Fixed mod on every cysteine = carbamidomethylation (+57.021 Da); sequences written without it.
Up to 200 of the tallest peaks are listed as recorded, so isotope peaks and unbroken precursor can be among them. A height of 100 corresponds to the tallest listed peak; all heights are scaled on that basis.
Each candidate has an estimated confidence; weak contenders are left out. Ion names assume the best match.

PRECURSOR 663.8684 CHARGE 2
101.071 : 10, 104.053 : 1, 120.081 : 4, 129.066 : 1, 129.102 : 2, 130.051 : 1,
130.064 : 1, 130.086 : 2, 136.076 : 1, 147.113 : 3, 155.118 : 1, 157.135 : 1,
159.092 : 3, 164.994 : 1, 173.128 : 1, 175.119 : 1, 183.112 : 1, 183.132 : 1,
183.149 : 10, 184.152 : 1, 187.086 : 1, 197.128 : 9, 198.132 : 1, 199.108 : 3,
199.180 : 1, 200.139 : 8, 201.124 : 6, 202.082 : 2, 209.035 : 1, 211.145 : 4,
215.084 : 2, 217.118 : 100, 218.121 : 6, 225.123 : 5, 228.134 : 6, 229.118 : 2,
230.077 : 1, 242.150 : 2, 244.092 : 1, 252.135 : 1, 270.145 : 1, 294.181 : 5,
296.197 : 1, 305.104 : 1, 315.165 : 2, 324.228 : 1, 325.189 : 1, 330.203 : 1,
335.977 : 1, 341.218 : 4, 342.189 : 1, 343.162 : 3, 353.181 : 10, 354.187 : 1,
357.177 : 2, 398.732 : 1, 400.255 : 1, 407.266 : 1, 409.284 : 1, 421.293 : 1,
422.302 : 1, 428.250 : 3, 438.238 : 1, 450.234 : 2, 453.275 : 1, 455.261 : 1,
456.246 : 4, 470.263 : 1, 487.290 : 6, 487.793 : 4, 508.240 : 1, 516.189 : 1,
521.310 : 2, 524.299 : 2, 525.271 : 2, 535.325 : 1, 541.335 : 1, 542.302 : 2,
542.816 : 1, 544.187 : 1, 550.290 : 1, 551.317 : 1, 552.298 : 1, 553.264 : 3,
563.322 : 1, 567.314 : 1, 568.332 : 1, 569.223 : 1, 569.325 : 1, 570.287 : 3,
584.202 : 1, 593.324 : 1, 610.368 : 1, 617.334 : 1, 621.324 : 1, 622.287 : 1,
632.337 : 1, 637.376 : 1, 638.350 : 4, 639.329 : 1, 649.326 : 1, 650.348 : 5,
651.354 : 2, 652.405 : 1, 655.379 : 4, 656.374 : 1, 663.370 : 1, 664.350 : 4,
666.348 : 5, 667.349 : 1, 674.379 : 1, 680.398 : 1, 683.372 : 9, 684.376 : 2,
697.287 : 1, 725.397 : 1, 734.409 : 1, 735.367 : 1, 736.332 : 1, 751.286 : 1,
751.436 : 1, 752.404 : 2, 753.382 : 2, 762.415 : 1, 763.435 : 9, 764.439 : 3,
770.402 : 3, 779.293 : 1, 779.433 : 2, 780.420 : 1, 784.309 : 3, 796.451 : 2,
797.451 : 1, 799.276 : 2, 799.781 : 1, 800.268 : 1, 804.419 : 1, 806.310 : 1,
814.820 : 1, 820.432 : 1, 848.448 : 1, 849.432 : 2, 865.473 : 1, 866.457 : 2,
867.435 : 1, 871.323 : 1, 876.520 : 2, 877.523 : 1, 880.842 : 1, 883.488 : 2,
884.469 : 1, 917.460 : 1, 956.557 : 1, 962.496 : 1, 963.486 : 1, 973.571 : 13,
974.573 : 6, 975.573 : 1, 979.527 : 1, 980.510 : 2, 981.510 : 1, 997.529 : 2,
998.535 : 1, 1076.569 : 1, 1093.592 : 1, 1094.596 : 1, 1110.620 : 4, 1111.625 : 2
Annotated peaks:
ion	m/z
y2 +PT	217.118
y3 +I	330.203
b2 +NL	228.134
b3 +L	341.218
b4 +D	456.246
b5 +N	570.287
b6 +I	683.372
b7 +L	796.451
b8 +S	883.488
b9 +N	997.529
b10 +I	1110.620
y2-18	199.108
b4-18	438.238
b5-17	553.264
b6-17	666.348
b7-17	779.433
b8-18	865.473
b8-17	866.457
b9-18	979.527
b9-17	980.510
b10-17	1093.592
a2	200.139
a4	428.250
a6	655.379
internal LS-28	173.128
internal LS-18	183.112
internal IP-28	183.149
internal LS	201.124
internal SN	202.082
internal IP	211.145
internal LD	229.118
internal DN	230.077
internal LSN	315.165
internal NIP	325.189
internal LDN	343.162
internal IP-28+i	184.152
y2+i	218.121
b6-17+i	667.349
b6+i	684.376
b7+i	797.451
b9-17+i	981.510
b9+i	998.535
b10-17+i	1094.596
b10+i	1111.625
ID: NLLDNILSNIPT - secure
Modifications: none
Molecular formula: C58H99N15O20
Calculated mass: 1325.7191 Da
Error: +2.4 ppm
Intensity explained: 53%
Bonds covered: 9 of 11

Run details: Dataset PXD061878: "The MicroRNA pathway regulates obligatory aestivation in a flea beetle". Biological source: Psylliodes chrysocephalus. Conditions of this sample: material: whole body, adult females (pool of 4). Peptides were generated by digestion with trypsin. Acquisition details: instrument Q Exactive, fragmentation HCD.